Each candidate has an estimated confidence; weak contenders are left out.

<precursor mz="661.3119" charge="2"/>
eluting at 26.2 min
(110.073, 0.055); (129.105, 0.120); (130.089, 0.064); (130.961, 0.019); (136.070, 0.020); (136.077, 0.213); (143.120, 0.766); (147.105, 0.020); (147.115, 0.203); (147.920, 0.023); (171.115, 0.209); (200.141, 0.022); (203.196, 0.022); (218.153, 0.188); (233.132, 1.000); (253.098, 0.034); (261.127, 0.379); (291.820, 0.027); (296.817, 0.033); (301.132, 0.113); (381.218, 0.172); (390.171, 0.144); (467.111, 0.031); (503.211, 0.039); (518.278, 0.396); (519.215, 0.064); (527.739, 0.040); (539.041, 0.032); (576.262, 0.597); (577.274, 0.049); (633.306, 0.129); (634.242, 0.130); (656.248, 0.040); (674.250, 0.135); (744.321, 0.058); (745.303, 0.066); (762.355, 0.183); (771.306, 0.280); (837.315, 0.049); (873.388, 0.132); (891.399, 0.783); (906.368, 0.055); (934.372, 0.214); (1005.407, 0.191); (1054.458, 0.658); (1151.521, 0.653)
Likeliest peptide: AVPYEEDHYAK (confidence 0.99)
Mods: none | Chemical formula: C60H84N14O20 | Calculated monoisotopic mass: 1320.5986 Da | Precursor error: +8.0 ppm | Bond coverage: 9 of 10 | Protein: Sterile alpha motif domain-containing protein 7 (SAMD7, Q7Z3H4) | Residues: 215-225 | Protein's organism: Homo sapiens
Assignments:
- 110.073: immonium H
- 129.105: y1-H2O
- 130.089: y1-NH3
- 136.077: immonium Y
- 143.120: a2
- 147.115: y1
- 171.115: b2
- 200.141: y2-H2O
- 218.153: y2
- 233.132: PY-CO internal
- 253.098: DH internal
- 261.127: PY internal
- 301.132: HY internal
- 381.218: y3
- 390.171: PYE internal
- 518.278: y4
- 519.215: y8-NH3²⁺
- 527.739: y8²⁺
- 576.262: y9²⁺
- 633.306: y5
- 634.242: PYEED internal
- 762.355: y6
- 771.306: PYEEDH internal
- 873.388: y7-H2O
- 891.399: y7
- 1054.458: y8
- 1151.521: y9

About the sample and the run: Material from Homo sapiens was analysed. Method used for fragmentation: HCD.